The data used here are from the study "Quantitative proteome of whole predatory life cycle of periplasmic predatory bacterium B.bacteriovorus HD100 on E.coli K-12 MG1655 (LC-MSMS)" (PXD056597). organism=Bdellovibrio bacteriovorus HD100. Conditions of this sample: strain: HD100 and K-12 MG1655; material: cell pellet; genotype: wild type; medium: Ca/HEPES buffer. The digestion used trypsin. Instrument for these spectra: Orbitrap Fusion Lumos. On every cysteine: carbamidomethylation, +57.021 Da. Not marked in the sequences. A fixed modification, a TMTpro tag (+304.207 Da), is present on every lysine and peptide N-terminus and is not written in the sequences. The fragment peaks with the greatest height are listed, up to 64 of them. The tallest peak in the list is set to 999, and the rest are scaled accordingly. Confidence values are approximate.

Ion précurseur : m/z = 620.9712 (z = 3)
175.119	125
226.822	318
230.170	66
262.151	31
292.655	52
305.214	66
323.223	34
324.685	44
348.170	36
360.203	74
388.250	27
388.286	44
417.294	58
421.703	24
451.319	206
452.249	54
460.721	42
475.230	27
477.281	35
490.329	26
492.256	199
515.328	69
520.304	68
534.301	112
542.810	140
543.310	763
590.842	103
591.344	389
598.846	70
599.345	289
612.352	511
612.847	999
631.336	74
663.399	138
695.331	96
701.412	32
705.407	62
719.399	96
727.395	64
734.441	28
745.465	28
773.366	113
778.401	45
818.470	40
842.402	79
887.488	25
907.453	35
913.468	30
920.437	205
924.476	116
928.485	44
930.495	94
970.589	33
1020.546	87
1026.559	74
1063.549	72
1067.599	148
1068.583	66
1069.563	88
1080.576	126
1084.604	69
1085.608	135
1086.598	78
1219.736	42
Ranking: {"M(+15.99)DQFVFGSHPYGR": "highly likely"}
Mods: oxidation on M1 | Monoisotopic mass: 1859.8949 Da | Precursor mass error: -1.7 ppm | Backbone bonds with an ion: 7 of 12 | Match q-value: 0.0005 | Protein match: Peptidase, M16 family (Bd1078, Q6MNZ4) | Species: Bdellovibrio bacteriovorus
Ion assignments:
175.119  y1+
305.214  cleaved tag
452.249  b1+
460.721  y8++
475.230  y4-NH3+
492.256  y4+
631.336  b3-CH4SO+
695.331  b3+
773.366  y7+
778.401  b4-CH4SO+
842.402  b4+
920.437  y8+